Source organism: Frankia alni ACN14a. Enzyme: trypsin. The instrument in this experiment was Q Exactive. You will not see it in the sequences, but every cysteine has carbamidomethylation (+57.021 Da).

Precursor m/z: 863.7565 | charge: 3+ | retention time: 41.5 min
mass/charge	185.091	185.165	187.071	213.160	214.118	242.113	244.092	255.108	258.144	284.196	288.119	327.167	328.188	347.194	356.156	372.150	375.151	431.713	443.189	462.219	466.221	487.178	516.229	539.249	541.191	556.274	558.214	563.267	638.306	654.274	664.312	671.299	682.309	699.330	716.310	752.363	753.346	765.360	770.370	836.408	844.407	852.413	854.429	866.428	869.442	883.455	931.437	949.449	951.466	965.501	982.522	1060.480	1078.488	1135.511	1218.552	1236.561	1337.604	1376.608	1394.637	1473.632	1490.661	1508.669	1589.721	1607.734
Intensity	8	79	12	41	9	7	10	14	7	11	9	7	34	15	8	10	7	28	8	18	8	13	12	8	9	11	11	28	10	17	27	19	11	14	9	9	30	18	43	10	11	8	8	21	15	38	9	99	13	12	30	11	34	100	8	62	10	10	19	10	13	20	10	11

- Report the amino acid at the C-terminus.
  Residue: lysine (K).

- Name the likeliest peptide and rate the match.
  LVDAGNEALVVNGTTGESPTTTDAEK
Confidence: 0.99
Alternative assignments: none close

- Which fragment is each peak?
  185.091 -> internal SP; 185.165 -> a(2); 187.071 -> internal DA; 213.160 -> b(2); 214.118 -> internal VN; 244.092 -> internal NE; 258.144 -> y(2)-H2O; 284.196 -> internal ALV; 288.119 -> internal TGE; 328.188 -> b(3); 347.194 -> y(3); 372.150 -> internal AGNE; 375.151 -> internal TGES; 431.713 -> y(8)^2; 462.219 -> y(4); 466.221 -> y(9)-H2O^2; 516.229 -> internal PTTTD; 563.267 -> y(5); 664.312 -> y(6); 682.309 -> b(7)-NH3; 699.330 -> b(7); 752.363 -> b(8)-H2O; 753.346 -> b(8)-NH3; 765.360 -> y(7); 770.370 -> b(8); 844.407 -> y(8)-H2O; 866.428 -> b(9)-NH3; 883.455 -> b(9); 931.437 -> y(9)-H2O; 949.449 -> y(9); 965.501 -> b(10)-NH3; 982.522 -> b(10); 1060.480 -> y(10)-H2O; 1078.488 -> y(10); 1135.511 -> y(11); 1218.552 -> y(12)-H2O; 1236.561 -> y(12); 1337.604 -> y(13); 1376.608 -> y(14)-H2O; 1394.637 -> y(14); 1490.661 -> y(15)-H2O; 1508.669 -> y(15); 1589.721 -> y(16)-H2O; 1607.734 -> y(16)

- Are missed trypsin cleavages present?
  No site was missed.

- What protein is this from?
  4-hydroxy-tetrahydrodipicolinate synthase (dapA, Q0RDU6), residues 27 to 52.

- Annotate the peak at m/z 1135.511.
  The peak at m/z 1135.511 belongs to y(11), i.e. the last 11 residues (GESPTTTDAEK), charge 1+.